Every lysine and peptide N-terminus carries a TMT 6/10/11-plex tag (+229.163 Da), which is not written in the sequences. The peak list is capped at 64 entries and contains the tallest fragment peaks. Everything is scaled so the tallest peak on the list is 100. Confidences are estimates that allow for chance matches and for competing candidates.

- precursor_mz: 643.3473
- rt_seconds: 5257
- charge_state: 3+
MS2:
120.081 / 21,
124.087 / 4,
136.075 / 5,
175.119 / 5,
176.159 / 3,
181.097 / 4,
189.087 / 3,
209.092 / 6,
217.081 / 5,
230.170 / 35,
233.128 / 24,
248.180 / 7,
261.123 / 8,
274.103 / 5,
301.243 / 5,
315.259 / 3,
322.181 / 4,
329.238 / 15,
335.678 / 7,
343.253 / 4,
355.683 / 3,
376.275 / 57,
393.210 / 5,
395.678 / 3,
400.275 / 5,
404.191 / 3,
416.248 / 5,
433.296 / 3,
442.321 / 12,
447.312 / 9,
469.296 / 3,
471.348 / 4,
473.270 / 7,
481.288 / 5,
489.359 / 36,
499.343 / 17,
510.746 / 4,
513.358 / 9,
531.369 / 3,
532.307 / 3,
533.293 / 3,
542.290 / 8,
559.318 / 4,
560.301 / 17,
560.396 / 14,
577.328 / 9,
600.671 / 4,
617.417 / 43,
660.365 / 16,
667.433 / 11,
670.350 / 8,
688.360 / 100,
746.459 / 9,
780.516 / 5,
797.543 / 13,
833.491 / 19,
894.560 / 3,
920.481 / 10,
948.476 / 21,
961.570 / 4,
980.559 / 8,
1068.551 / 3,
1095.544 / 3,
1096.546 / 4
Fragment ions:
  376.275 y1 +K
  489.359 y2 +L
  560.396 y3 +A
  617.417 y4 +G
  746.459 y5 +E
  833.491 y6 +S
  980.559 y7 +F
  416.248 b1 +W
  473.270 b2 +G
  560.301 b3 +S
  688.360 b4 +Q
  948.476 b6 +PY
  1095.544 b7 +F
  471.348 y2-H2O
  542.290 b3-H2O
  670.350 b4-H2O
  532.307 a3
  660.365 a4
  920.481 a6
  189.087 int. SE-CO
  217.081 int. SE
  233.128 int. PY-CO
  261.123 int. PY
  274.103 int. SEG
  120.081 immonium F
  136.075 immonium Y
  230.170 tag ion
  1096.546 b7 M+1
Interpretation: WGSQPYFSEGALK, probability 0.99
Modified residues: only the fixed ones
Backbone bonds with an ion: 11 of 12
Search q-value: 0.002
Source protein: UPAR/Ly6 domain-containing protein cold (cold, Q9VPR7)
Residues: 61-73
Protein's organism: Drosophila melanogaster
Stretches of unproven order: P5-Y6

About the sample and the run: The sample is from Drosophila melanogaster. Protease used: trypsin. Instrument: Orbitrap Fusion, HCD.